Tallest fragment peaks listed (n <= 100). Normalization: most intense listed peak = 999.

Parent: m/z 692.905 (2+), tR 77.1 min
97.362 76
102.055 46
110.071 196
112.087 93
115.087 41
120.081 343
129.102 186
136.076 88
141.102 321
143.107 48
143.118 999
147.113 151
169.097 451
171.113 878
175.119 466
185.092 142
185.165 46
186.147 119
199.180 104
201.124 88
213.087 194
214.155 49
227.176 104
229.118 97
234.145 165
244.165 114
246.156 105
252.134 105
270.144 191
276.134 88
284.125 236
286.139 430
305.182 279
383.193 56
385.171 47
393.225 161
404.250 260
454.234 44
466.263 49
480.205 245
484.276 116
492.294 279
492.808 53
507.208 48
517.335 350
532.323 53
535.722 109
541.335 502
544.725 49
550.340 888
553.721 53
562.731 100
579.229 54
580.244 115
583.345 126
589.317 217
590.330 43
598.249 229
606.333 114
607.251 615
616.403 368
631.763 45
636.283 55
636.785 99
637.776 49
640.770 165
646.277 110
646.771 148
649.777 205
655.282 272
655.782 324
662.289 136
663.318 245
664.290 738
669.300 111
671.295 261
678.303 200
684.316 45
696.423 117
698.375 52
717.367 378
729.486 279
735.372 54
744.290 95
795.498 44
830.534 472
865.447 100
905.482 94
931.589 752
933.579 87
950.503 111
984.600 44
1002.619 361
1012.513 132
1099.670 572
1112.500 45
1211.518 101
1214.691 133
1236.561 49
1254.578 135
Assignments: 147.113 is y1 +K, 234.145 is y2 +S, 305.182 is y3 +A, 404.250 is y4 +V, 517.335 is y5 +I, 616.403 is y6 +V, 729.486 is y7 +L, 830.534 is y8 +T, 931.589 is y9 +T, 1002.619 is y10 +A, 1099.670 is y11 +P, 550.340 is y11 2+, 1214.691 is y12 +D, 171.113 is b2 +GL, 286.139 is b3 +D, 383.193 is b4 +P, 454.234 is b5 +A, 129.102 is y1-H2O, 984.600 is y10-H2O, 492.808 is y10-H2O 2+, 541.335 is y11-H2O 2+, 143.118 is a2, 141.102 is int PA-CO, 169.097 is int PA, 185.092 is int DP-CO, 201.124 is int LD-CO, 213.087 is int DP, 229.118 is int LD, 252.134 is int PAT-H2O, 270.144 is int PAT, 284.125 is int DPA, 385.171 is int DPAT, 484.276 is int PATTL, 583.345 is int PATTLV
What it could be:
  GLDPATTLVIVASK [99%]
Mods: none; Elemental formula: C62H109N15O20; Theoretical neutral mass: 1383.7973 Da; Share of listed intensity explained: 52%; Source protein: Glucose-6-phosphate isomerase (pgi, A1B3E8); Species: Paracoccus denitrificans; Observed mass: 1383.795 Da; Residues the ladder does not order: G1-L2

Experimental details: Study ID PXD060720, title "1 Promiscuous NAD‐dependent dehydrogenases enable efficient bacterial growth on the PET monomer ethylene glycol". Sample: Paracoccus denitrificans SD1. The proteins were cleaved with trypsin. Acquired on Orbitrap Exploris 480 with HCD.